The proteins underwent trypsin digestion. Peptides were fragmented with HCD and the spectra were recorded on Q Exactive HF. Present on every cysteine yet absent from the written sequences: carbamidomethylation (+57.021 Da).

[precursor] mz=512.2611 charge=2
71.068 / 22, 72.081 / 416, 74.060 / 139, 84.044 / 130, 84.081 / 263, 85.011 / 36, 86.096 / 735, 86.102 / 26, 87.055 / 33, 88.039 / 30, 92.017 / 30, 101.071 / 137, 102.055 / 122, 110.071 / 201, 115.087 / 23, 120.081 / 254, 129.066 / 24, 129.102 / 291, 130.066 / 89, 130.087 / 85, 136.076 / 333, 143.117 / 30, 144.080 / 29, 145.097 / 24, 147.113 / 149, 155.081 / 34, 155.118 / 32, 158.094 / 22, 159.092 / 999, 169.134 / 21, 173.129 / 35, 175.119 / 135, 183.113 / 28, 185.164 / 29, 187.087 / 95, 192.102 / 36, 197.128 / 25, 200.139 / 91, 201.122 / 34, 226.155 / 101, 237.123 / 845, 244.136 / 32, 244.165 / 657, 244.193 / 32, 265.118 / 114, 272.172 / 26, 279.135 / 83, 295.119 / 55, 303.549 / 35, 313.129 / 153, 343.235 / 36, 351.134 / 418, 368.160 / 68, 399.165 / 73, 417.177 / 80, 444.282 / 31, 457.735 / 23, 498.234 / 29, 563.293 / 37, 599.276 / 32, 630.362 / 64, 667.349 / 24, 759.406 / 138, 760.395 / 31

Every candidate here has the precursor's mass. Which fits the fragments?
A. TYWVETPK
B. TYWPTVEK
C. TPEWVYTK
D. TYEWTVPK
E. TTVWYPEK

Choose D, TYEWTVPK.

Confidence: 99%
Peak identities: [(72.081, "V immonium"), (74.060, "a1"), (84.044, "E-H2O immonium"), (84.081, "K-NH3 immonium"), (102.055, "E immonium"), (129.102, "y1-H2O"), (130.087, "y1-NH3"), (136.076, "Y immonium"), (147.113, "y1"), (159.092, "W immonium"), (169.134, "internal-VP-CO"), (173.129, "internal-TV-CO"), (183.113, "internal-TV-H2O"), (197.128, "internal-VP"), (201.122, "internal-TV"), (226.155, "y2-H2O"), (237.123, "a2"), (244.165, "y2"), (265.118, "b2"), (343.235, "y3"), (399.165, "internal-EWT-H2O"), (417.177, "internal-EWT"), (444.282, "y4"), (630.362, "y5"), (759.406, "y6")]